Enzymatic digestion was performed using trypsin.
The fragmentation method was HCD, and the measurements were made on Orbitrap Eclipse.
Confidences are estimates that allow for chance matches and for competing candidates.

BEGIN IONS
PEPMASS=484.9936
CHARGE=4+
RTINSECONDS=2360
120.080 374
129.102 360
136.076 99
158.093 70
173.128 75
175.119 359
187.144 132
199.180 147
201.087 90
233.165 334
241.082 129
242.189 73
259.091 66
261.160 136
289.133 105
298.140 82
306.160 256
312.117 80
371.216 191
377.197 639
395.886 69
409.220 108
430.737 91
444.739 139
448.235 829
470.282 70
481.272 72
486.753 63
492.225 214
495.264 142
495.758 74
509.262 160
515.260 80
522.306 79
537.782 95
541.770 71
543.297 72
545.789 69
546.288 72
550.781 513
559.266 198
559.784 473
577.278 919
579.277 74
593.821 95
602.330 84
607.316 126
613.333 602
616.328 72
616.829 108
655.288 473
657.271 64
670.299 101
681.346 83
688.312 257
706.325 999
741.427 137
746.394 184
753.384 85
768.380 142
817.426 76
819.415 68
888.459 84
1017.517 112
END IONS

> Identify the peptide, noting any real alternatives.
* RQGKFEAAETLEEAAMR (99%)

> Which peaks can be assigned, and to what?
| m/z | ion |
|---|---|
| 120.080 | imm F |
| 158.093 | y1-NH3 |
| 175.119 | y1 |
| 201.087 | internal EA |
| 241.082 | internal EE-H2O |
| 259.091 | internal EE |
| 289.133 | y2-NH3 |
| 306.160 | y2 |
| 377.197 | y3 |
| 409.220 | b7++ |
| 444.739 | b8++ |
| 448.235 | y4 |
| 470.282 | b4 |
| 509.262 | b9++ |
| 550.781 | b10-H2O++ |
| 559.266 | y5-H2O |
| 559.784 | b10++ |
| 577.278 | y5 |
| 607.316 | b11-H2O++ |
| 616.328 | b11++ |
| 616.829 | b11++ 13C |
| 688.312 | y6-H2O |
| 706.325 | y6 |
| 746.394 | b6 |
| 817.426 | b7 |
| 819.415 | y7 |
| 888.459 | b8 |
| 1017.517 | b9 |

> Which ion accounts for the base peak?
At m/z 706.325: y6, corresponding to the last 6 residues (EEAAMR), charge 1+.